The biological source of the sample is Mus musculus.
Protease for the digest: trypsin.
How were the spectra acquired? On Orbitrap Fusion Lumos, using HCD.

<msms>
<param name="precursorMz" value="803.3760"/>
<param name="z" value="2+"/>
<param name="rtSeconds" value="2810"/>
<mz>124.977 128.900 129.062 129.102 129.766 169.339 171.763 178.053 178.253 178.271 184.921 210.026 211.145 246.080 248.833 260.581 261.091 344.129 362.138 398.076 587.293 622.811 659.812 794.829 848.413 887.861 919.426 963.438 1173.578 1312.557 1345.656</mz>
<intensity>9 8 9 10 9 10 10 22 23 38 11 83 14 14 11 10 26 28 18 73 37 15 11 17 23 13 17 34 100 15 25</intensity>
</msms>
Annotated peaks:
mz,ion
211.145,internal-PI
261.091,b2
344.129,b3-H2O
362.138,b3
587.293,y10++
622.811,y11++
848.413,y7
963.438,y8
1173.578,y10
1345.656,y12
Suggested sequence: METAPIDTSNIEER (0.90)
Elemental formula: C65H108N18O27S | Error: +1.4 ppm | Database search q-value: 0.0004 | From protein: Exosome complex component RRP45 (Exosc9, Q9JHI7) | Taxon: Mus musculus | Residues whose order the peaks leave open: M1-E2, P5-I6, T8-R14